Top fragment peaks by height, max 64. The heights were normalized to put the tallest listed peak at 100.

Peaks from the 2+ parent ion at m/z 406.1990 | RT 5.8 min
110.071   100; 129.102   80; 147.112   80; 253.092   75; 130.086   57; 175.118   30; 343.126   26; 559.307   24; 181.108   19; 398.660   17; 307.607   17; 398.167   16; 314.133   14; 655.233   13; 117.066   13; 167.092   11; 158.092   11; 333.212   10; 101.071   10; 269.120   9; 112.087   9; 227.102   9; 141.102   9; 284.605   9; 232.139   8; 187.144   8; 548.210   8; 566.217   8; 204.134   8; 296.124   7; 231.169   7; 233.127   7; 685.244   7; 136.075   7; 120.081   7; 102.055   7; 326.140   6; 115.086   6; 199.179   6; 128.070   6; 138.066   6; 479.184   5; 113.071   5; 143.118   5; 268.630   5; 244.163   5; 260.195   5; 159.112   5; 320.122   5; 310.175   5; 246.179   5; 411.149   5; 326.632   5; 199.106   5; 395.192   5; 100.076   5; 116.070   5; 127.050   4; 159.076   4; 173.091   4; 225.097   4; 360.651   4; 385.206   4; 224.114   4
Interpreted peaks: 147.112 is y1; 246.179 is y2; 333.212 is y3; 559.307 is y5; 253.092 is b2; 479.184 is b4; 566.217 is b5; 129.102 is y1-H2O; 130.086 is y1-NH3; 548.210 is b5-H2O; 225.097 is a2; 199.106 is int PE-CO; 227.102 is int PE; 296.124 is int PES-H2O; 314.133 is int PES; 102.055 is E immonium; 110.071 is H immonium
Possible sequences:
* HDPESVK - 0.98
Elemental formula: C34H54N10O13 | Monoisotopic mass: 810.3872 Da | Error: -4.6 ppm | Matched intensity: 56% | Bond coverage: 4 of 6 | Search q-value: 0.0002 | Neutral mass: 810.383 Da | Residues the ladder does not order: H1-D2, P3-E4

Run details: Proteins were cut into peptides with trypsin. MS/MS on Q Exactive HF, fragmentation by HCD.